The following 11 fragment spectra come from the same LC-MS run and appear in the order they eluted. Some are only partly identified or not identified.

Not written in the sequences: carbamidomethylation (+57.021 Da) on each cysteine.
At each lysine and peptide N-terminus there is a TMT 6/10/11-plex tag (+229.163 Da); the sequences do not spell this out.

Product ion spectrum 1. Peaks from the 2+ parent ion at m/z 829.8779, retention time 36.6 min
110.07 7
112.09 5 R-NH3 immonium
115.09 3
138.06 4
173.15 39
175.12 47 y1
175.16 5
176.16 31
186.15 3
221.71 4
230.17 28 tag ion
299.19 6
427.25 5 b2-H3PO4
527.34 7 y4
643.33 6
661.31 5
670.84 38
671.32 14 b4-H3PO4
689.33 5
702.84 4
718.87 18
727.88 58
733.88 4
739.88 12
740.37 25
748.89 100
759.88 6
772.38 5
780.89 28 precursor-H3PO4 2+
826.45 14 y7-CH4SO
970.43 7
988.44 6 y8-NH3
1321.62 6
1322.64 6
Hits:
1. S(ph)QEDM(ox)SEPVRR	more likely than not
2. SQEDM(ox)S(ph)EPVRR	less likely
These differ only in where the modification sits.

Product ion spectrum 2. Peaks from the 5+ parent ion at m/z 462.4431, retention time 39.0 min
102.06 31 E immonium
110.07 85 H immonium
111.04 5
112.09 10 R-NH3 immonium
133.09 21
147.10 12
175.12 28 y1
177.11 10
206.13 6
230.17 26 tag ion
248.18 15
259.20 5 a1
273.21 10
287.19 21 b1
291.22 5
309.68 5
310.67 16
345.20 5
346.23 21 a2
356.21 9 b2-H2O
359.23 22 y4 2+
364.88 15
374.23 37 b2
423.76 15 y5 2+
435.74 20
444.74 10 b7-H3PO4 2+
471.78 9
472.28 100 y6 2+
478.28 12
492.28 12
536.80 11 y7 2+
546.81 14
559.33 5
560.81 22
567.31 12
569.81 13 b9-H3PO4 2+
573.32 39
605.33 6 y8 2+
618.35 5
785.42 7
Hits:
1. GSTS(ph)STRLHEPEKNAR	about even
2. GSTSS(ph)TRLHEPEKNAR	less likely
3. GSTSST(ph)RLHEPEKNAR	less likely
4. GST(ph)SSTRLHEPEKNAR	less likely
These differ only in where the modification sits.

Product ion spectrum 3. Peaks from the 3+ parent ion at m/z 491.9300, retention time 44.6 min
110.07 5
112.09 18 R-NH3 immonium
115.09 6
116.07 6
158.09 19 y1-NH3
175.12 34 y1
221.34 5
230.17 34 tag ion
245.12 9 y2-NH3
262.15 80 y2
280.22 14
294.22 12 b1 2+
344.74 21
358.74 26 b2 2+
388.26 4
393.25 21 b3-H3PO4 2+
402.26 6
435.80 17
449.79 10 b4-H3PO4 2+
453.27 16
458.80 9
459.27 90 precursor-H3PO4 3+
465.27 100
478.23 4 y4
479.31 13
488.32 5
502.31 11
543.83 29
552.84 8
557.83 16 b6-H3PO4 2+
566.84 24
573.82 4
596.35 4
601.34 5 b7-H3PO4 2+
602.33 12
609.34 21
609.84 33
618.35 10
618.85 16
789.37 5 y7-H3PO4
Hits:
1. KES(ph)LSESR	highly likely
Mods: phosphorylation on S3; Calculated monoisotopic mass: 1472.7642 Da; Cleavages seen: 5 of 7; Order taken from the database: S3-L4, S5-E6

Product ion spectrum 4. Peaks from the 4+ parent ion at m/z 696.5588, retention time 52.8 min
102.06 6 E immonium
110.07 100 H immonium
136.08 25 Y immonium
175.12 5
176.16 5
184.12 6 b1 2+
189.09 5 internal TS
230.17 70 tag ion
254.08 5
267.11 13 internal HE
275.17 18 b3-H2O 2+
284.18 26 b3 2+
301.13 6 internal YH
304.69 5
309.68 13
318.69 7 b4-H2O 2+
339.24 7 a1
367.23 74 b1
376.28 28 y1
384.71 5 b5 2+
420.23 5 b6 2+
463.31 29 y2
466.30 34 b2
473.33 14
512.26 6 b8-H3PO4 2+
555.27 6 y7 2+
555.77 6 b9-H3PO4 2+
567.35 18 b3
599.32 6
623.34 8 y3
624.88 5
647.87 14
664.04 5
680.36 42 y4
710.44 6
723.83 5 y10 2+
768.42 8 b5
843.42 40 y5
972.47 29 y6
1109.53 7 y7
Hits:
1. HVTSNAS(ph)DSESSYHEYGCSK	highly likely
2. HVTSNASDS(ph)ESSYHEYGCSK	less likely
These differ only in where the modification sits.
Mods: phosphorylation on S7; Calculated monoisotopic mass: 2782.1947 Da; Cleavages seen: 13 of 19; Order taken from the database: S4-N5, S7-E10, S11-Y13

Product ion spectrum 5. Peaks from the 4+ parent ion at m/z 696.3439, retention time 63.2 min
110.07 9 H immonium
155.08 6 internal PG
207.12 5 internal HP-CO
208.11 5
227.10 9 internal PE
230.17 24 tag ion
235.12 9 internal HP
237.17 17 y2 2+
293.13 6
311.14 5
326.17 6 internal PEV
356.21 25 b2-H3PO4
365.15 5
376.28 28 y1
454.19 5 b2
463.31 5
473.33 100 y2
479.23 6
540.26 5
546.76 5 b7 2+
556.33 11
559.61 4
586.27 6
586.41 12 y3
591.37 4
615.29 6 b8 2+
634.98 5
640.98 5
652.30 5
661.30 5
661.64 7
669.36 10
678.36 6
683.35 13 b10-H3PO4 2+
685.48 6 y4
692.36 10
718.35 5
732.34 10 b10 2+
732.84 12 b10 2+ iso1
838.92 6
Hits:
1. GS(ph)PEQQRHPHPGSS(ph)PEVLPK	more likely than not
2. GS(ph)PEQQRHPHPGS(ph)SPEVLPK	less likely
These differ only in where the modification sits.

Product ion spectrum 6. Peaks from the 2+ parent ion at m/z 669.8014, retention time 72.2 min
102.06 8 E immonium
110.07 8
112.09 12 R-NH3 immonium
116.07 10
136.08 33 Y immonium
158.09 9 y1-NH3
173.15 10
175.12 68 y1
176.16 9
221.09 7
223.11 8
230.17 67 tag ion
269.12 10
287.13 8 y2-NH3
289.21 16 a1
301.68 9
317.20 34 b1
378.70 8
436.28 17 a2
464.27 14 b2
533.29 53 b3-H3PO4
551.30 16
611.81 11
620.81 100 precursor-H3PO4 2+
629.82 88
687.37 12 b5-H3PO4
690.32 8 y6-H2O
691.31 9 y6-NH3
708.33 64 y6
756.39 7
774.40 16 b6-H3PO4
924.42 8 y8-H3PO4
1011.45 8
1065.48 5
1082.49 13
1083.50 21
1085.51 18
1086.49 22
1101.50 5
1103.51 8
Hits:
1. SFS(ph)PGSYER	almost certain
Mods: phosphorylation on S3; Calculated monoisotopic mass: 1337.5856 Da; Cleavages seen: 4 of 8; Order taken from the database: P4-E8

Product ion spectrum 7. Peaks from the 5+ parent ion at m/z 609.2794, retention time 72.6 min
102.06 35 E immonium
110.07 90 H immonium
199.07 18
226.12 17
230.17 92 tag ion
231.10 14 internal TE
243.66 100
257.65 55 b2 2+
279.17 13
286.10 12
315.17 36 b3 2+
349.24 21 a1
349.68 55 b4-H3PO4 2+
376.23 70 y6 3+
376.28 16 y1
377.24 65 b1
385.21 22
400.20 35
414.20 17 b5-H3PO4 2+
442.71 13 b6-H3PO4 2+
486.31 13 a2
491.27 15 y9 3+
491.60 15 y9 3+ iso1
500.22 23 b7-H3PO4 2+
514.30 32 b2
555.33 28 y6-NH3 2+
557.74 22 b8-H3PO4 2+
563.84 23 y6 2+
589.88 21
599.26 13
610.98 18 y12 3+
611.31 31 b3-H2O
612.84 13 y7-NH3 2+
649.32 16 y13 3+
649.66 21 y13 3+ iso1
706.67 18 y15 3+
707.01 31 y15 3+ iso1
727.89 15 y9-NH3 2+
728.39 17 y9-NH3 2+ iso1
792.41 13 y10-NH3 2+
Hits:
1. FHDS(ph)EGDDTEETEDYRQFRK	almost certain
Mods: phosphorylation on S4; Calculated monoisotopic mass: 3041.3446 Da; Cleavages seen: 9 of 19; Order taken from the database: S4-E5, G6-D7, T9-E11, T12-D14, Y15-R19

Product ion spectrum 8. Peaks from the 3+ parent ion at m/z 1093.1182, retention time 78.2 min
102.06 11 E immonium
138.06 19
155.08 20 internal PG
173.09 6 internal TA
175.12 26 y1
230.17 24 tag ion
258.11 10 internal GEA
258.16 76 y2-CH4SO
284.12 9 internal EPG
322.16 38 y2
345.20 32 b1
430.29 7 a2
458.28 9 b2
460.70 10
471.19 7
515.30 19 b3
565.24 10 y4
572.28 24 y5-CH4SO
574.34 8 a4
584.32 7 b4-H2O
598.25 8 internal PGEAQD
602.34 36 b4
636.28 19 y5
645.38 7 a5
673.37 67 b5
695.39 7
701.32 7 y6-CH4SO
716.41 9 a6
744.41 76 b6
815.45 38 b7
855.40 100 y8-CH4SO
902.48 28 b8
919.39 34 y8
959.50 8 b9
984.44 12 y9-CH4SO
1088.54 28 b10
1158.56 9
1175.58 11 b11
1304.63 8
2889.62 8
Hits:
1. DLGSAAASGESAGGGDGGS(ph)DTAEEPGEAQDM(ox)R	about even
2. DLGSAAASGESAGGGDGGSDT(ph)AEEPGEAQDM(ox)R	about even
These differ only in where the modification sits.

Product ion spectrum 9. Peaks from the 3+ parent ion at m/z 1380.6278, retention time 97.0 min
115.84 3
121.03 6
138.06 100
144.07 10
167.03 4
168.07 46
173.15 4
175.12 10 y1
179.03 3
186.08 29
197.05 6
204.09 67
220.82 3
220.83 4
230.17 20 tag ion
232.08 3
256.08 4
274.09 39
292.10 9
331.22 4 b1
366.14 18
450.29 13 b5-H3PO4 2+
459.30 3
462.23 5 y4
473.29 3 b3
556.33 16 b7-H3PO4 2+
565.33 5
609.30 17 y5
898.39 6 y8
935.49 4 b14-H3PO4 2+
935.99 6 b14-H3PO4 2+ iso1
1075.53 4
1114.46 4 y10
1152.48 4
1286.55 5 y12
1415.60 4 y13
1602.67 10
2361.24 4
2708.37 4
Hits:
1. TAAKS(ph)PDLSNQNSDQANEEWETASESSDFASER	more likely than not

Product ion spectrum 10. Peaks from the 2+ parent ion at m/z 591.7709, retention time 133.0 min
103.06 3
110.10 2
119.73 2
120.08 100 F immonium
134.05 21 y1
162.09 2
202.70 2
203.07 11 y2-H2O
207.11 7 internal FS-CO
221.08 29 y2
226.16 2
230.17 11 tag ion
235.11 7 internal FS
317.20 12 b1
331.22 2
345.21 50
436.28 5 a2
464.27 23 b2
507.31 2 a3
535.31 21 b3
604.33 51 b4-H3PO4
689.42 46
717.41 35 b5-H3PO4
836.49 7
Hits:
1. SFAS(ph)LFSD	almost certain
Mods: phosphorylation on S4; Calculated monoisotopic mass: 1181.5209 Da; Cleavages seen: 5 of 7; Order taken from the database: S4-F6

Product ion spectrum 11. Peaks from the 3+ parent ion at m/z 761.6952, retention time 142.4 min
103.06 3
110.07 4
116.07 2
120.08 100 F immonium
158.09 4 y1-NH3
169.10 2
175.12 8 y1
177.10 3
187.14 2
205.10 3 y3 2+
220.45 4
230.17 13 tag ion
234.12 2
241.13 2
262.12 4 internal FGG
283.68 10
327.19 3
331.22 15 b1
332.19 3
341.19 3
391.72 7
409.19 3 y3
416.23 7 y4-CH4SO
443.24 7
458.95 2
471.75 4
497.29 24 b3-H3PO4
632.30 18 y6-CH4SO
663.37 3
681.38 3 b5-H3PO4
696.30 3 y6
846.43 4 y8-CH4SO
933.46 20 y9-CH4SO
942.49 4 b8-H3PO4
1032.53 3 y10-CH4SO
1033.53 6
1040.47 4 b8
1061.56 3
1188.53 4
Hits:
1. TPS(ph)PSFGGFVSTLSEASM(ox)R	highly likely
2. TPSPS(ph)FGGFVSTLSEASM(ox)R	less likely
These differ only in where the modification sits.
Mods: phosphorylation on S3 and oxidation on M18; Calculated monoisotopic mass: 2282.0493 Da; Cleavages seen: 5 of 18; Order taken from the database: P2-G8, F9-L13, S14-A16, S17-M18

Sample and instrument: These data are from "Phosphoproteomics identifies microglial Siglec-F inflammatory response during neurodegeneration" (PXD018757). This sample is of Mus musculus origin. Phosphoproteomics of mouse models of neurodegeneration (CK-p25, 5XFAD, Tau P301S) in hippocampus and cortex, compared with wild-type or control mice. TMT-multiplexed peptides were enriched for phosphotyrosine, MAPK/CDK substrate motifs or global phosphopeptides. Sample conditions: method: TMT labelled, phosphopeptide enrichment, LC-MS/MS. The enzyme used for digestion was trypsin. Peptides were fragmented with HCD.